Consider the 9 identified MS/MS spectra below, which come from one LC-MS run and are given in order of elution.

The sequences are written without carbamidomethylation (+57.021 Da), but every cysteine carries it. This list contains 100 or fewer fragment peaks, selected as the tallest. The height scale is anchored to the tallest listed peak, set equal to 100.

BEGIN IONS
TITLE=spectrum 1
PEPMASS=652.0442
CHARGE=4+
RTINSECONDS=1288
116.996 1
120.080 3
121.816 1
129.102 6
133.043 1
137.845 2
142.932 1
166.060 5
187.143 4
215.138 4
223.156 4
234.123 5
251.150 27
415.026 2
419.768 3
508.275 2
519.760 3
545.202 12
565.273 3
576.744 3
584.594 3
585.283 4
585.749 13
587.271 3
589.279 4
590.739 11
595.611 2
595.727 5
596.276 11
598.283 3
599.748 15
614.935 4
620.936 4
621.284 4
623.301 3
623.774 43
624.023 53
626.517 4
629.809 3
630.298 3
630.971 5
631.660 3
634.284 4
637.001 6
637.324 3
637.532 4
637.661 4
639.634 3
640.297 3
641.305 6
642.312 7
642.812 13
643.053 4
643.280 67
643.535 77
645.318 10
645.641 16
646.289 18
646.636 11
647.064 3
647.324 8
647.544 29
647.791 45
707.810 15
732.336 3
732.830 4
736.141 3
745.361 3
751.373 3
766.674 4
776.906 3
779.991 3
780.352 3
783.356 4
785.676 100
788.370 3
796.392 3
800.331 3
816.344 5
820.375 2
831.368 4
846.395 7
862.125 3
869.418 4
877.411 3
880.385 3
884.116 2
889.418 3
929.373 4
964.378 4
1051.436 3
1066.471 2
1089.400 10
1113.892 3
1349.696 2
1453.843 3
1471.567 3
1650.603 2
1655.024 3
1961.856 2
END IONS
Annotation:
ion	m/z
y5	598.283
y6	745.361
y7	846.395
y10^2+	596.276
y19^3+	766.674
y20^3+	785.676
y21^3+	831.368
y21^4+	623.774
b2	251.150
b9^2+	519.760
b12^2+	707.810
b14^2+	816.344
b15^2+	880.385
b15^3+	587.271
b16^3+	620.936
y1-H2O	129.102
b11-H2O^2+	641.305
a2	223.156
precursor-H2O^4+	647.544
precursor-NH3^4+	647.791
imm F	120.080
imm C(cam)	133.043
y21^4+ isotope	624.023
Possible identities:
#1 LHGGQRPYECTDCGKTFSYNSK 90%
Calculated monoisotopic mass: 2604.1486 Da | Bonds covered: 9 of 21

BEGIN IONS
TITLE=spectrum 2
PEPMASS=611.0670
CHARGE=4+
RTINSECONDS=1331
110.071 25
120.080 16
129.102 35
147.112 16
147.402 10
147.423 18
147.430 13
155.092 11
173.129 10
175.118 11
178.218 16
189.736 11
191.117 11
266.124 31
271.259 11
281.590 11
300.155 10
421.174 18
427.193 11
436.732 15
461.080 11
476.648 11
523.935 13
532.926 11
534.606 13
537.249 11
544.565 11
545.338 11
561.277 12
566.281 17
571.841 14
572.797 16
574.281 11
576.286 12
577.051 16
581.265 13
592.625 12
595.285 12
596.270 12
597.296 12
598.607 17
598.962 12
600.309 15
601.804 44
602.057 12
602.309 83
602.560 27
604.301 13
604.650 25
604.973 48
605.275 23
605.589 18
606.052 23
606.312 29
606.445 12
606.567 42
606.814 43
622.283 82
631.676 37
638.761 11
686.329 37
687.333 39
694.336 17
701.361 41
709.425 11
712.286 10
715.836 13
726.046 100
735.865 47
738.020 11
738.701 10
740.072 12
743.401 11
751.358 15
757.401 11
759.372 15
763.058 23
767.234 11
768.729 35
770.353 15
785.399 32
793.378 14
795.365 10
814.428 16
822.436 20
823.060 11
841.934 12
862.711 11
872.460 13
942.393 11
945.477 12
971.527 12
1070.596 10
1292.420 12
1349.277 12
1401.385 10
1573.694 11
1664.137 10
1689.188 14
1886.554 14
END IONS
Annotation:
ion	m/z
y1	175.118
y11^2+	622.283
y12^2+	686.329
y13^2+	735.865
y14^2+	785.399
y14^3+	523.935
y15^2+	841.934
y17^3+	631.676
y20^3+	726.046
y21^3+	768.729
b2	266.124
b7	759.372
b8	872.460
b8^2+	436.732
b9	971.527
b10	1070.596
precursor-H2O^4+	606.567
precursor-NH3^4+	606.814
imm H	110.071
Possible identities:
#1 HQGPEPLLVVKPTHSSREGGCR 90%
Calculated monoisotopic mass: 2440.2394 Da | Bonds covered: 9 of 21

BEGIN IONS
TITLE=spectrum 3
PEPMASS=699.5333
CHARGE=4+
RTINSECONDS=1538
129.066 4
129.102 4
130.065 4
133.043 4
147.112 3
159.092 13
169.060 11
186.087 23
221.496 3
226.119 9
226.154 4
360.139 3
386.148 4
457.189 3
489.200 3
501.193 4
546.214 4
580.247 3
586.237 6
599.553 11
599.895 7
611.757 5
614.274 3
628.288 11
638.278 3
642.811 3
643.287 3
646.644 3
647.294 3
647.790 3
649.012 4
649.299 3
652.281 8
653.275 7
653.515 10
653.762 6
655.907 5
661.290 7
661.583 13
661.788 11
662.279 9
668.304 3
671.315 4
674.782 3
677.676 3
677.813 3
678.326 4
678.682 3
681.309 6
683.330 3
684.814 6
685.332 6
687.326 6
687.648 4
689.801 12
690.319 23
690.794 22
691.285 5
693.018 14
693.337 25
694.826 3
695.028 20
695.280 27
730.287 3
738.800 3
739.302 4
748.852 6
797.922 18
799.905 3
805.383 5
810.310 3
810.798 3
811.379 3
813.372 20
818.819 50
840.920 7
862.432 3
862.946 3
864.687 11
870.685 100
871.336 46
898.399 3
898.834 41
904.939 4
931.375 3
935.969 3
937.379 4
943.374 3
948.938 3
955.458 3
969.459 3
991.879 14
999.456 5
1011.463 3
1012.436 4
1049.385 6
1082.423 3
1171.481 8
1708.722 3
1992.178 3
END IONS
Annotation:
ion	m/z
y1	147.112
y10^2+	674.782
y11^2+	738.800
y12^2+	818.819
y12^3+	546.214
y13^2+	898.834
y13^3+	599.553
y14^2+	991.879
y14^3+	661.583
y15^2+	1049.385
y20^3+	870.685
b2	186.087
b8	813.372
b9	999.456
b10^2+	580.247
y1-H2O	129.102
y7-H2O^2+	489.200
y11-NH3^2+	730.287
y12-NH3^2+	810.310
b2-NH3	169.060
b7-NH3	681.309
precursor-H2O^4+	695.028
precursor-NH3^4+	695.280
internal-QP	226.119
internal-PK	226.154
imm C(cam)	133.043
imm W	159.092
y11^2+ isotope	739.302
Possible identities:
#1 GQPKDATDWCCQTHDCCYDHLK 90%
Calculated monoisotopic mass: 2794.0992 Da | Bonds covered: 8 of 21

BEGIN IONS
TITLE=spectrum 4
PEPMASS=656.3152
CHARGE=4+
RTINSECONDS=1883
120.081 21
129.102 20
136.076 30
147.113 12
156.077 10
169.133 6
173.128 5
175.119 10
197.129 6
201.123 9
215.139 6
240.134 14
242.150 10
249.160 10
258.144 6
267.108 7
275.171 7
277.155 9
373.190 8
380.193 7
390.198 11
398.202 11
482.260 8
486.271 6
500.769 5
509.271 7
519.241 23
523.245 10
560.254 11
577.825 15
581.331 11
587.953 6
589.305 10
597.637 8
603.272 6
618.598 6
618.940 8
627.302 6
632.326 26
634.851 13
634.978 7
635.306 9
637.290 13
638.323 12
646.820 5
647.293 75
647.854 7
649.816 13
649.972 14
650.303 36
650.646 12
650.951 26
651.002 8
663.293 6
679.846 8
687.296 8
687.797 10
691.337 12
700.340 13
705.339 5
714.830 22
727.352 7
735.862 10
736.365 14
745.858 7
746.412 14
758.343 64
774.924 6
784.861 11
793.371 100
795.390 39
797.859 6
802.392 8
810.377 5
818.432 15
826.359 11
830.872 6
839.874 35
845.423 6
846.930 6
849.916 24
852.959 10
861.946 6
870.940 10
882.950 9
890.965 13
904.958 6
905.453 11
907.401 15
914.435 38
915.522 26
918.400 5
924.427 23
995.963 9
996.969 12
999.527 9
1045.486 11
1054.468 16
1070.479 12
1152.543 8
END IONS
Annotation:
ion	m/z
y1	147.113
y2	275.171
y3	390.198
y4	519.241
y5	632.326
y6	795.390
y6^2+	398.202
y7	924.427
y9	1152.543
y19^3+	758.343
b11^2+	649.816
b12^2+	700.340
b13^2+	735.862
b14^2+	793.371
b15^2+	849.916
b16^2+	914.435
b17^2+	995.963
y1-H2O	129.102
y2-NH3	258.144
y7-NH3	907.401
b12-H2O^2+	691.337
b13-NH3^2+	727.352
b14-NH3^2+	784.861
imm Y	136.076
b13^2+ isotope	736.365
Possible identities:
#1 VLHQSQRDGYNTADIEYIEDQK 99%
Calculated monoisotopic mass: 2621.2358 Da | Bonds covered: 12 of 21

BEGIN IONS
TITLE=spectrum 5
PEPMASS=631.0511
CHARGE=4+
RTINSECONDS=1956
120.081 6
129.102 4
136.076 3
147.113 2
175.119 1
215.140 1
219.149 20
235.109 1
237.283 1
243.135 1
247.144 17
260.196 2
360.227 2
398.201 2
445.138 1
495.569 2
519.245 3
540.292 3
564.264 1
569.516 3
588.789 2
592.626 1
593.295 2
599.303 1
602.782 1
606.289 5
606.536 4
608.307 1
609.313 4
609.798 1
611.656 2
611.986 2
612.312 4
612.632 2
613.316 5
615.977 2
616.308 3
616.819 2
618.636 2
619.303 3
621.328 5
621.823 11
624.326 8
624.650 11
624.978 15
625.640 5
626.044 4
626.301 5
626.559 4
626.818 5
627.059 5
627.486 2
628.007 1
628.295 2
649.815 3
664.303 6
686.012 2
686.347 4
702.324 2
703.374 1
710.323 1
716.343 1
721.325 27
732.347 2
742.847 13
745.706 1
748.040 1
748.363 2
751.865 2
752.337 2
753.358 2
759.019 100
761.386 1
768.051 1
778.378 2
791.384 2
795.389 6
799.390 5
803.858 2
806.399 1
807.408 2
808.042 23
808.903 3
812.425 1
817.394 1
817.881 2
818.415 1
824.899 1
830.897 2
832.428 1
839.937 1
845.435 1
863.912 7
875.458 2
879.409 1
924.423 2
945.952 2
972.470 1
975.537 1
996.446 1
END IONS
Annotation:
ion	m/z
y1	147.113
y5	606.289
y11^2+	612.312
y17^3+	664.303
y18^3+	702.324
y19^3+	721.325
y20^3+	759.019
y20^4+	569.516
y21^3+	808.042
b2	247.144
b3	360.227
y1-H2O	129.102
a2	219.149
internal-EL-CO	215.140
internal-EL	243.135
imm F	120.081
Possible identities:
#1 VFLGNPHVCNCSTFPKGGELCK 90%
Calculated monoisotopic mass: 2520.1712 Da | Bonds covered: 8 of 21

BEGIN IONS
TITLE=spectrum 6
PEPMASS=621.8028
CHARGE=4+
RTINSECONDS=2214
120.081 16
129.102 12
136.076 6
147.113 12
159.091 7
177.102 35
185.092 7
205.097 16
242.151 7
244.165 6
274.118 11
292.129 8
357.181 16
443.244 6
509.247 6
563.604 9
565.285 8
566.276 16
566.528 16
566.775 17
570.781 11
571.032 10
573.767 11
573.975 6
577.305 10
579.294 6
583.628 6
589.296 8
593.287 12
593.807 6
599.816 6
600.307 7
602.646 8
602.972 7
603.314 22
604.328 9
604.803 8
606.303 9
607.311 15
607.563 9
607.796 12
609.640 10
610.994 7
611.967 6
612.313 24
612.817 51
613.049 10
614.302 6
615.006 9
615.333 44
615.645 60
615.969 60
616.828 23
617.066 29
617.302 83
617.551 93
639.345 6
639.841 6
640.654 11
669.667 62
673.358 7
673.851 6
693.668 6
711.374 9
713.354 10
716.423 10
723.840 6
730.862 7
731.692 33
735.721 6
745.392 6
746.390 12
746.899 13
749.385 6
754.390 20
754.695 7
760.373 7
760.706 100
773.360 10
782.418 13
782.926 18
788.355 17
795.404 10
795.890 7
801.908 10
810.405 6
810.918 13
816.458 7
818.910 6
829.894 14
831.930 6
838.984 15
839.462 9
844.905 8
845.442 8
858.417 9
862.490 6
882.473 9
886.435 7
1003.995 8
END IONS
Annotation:
ion	m/z
y1	147.113
y13^2+	760.373
y17^3+	640.654
y18^2+	1003.995
y18^3+	669.667
y19^3+	731.692
y20^3+	760.706
y20^4+	570.781
b2	205.097
b3	292.129
y1-H2O	129.102
b3-H2O	274.118
a2	177.102
precursor-H2O^4+	617.302
precursor-NH3^4+	617.551
imm F	120.081
imm W	159.091
y20^4+ isotope	571.032
Possible identities:
#1 GFSWSSSLIIHQRVHADDEGDK 90%
Calculated monoisotopic mass: 2483.1829 Da | Bonds covered: 6 of 21

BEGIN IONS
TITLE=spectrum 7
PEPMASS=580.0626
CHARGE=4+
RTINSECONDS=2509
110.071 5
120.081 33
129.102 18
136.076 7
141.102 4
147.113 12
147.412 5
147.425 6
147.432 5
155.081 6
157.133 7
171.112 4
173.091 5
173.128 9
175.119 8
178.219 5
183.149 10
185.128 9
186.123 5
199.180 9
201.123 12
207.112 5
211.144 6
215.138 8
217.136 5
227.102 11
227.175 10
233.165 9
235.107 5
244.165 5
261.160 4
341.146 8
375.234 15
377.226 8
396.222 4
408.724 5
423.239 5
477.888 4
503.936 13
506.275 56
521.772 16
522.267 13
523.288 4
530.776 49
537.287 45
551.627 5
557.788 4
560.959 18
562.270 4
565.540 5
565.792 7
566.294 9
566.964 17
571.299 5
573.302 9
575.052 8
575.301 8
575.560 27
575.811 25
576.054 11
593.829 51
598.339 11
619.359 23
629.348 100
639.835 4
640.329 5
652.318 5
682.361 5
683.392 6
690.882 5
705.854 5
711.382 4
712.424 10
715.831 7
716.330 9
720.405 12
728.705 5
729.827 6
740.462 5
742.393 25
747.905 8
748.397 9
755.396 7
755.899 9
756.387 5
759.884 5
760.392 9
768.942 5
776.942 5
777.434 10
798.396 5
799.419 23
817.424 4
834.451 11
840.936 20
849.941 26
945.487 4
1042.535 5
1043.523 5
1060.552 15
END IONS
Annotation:
ion	m/z
y1	175.119
y3	375.234
y4	506.275
y5	619.359
y6	720.405
y7	834.451
y9	1060.552
y9^2+	530.776
y10^2+	566.294
b2	155.081
b9^2+	423.239
b11^2+	537.287
b12^2+	593.829
b12^3+	396.222
b13^2+	629.348
b15^2+	742.393
b16^2+	799.419
b17^2+	849.941
b17^3+	566.964
y7-NH3	817.424
y7-H2O^2+	408.724
y8-H2O	945.487
y9-H2O	1042.535
y9-NH3	1043.523
y9-H2O^2+	521.772
y9-NH3^2+	522.267
y10-NH3^2+	557.788
b17-H2O^2+	840.936
precursor-H2O^4+	575.560
precursor-NH3^4+	575.811
internal-LA-CO	157.133
internal-GL	171.112
internal-SL-CO	173.128
internal-LA	185.128
internal-SL	201.123
internal-TL	215.138
internal-PE	227.102
internal-PEN	341.146
imm H	110.071
Possible identities:
#1 PGLVGHRGAPMLAPENTLMSLR 99%
Calculated monoisotopic mass: 2316.2195 Da | Bonds covered: 11 of 21

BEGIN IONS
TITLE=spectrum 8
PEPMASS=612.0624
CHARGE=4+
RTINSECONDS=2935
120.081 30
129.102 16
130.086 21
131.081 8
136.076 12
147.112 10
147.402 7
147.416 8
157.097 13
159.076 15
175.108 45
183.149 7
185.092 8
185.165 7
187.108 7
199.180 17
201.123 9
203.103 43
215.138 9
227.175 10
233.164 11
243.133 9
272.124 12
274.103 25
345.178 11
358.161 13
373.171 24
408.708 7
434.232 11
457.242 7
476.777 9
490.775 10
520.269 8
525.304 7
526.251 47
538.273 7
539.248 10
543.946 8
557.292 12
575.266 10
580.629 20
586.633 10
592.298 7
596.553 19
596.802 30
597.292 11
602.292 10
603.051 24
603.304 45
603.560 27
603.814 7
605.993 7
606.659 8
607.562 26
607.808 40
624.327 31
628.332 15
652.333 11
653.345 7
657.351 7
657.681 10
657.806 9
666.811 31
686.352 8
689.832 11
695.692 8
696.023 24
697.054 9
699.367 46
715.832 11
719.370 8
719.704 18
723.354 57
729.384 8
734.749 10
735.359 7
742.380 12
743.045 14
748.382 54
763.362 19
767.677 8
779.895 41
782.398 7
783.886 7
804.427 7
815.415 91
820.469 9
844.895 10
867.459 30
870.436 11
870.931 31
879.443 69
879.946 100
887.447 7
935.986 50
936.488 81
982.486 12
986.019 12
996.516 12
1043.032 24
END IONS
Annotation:
ion	m/z
y10^2+	602.292
y11^2+	666.811
y12^2+	723.354
y13^2+	779.895
y13^3+	520.269
y14^2+	815.415
y14^3+	543.946
y15^2+	879.443
y15^3+	586.633
y16^2+	935.986
y16^3+	624.327
y17^3+	657.351
y18^2+	1043.032
y18^3+	695.692
y19^3+	719.370
y20^3+	748.382
b2	203.103
b6	575.266
b9	887.447
y11-H2O^2+	657.806
y15-NH3^2+	870.931
b2-H2O	185.092
b3-H2O	272.124
a2	175.108
precursor-H2O^4+	607.562
precursor-NH3^4+	607.808
internal-SA-CO	131.081
internal-SA	159.076
internal-LL-CO	199.180
internal-LE-CO	215.138
internal-LL	227.175
internal-LE	243.133
internal-SAD	274.103
internal-SADV	373.171
imm F	120.081
y17^3+ isotope	657.681
y19^3+ isotope	719.704
y15^2+ isotope	879.946
y16^2+ isotope	936.488
Possible identities:
#1 TTSADVIQALLEEHEATFGEKR 99%
Calculated monoisotopic mass: 2444.2183 Da | Bonds covered: 11 of 21

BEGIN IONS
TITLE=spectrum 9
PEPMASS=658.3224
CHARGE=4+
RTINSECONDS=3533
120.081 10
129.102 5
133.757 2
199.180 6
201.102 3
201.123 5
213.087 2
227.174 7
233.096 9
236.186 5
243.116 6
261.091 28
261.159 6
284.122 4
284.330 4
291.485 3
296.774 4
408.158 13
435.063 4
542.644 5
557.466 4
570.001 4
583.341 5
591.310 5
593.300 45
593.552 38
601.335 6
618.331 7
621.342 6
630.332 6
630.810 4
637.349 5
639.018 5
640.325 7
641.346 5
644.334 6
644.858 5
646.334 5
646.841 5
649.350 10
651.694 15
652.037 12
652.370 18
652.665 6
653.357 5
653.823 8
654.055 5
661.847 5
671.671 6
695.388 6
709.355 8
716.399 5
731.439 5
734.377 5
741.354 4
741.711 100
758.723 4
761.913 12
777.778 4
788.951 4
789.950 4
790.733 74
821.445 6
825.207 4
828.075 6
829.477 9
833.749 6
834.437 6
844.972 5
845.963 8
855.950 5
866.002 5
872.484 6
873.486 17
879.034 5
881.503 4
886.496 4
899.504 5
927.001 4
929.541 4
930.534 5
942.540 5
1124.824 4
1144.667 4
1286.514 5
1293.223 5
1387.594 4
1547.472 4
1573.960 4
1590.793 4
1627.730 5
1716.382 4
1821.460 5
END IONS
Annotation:
ion	m/z
y11^2+	661.847
y13^2+	761.913
y16^3+	618.331
y17^3+	671.671
y18^3+	709.355
y19^3+	741.711
y20^3+	790.733
y20^4+	593.300
y21^3+	833.749
b2	261.091
b3	408.158
a2	233.096
precursor-H2O^4+	653.823
precursor-NH3^4+	654.055
imm F	120.081
y20^4+ isotope	593.552
Possible identities:
#1 MEFPLCGCLSLILHHFADKEGR 90%
Calculated monoisotopic mass: 2629.2604 Da | Bonds covered: 8 of 21

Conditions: For these spectra the fragmentation method was HCD. Sample: chemically synthesised peptides.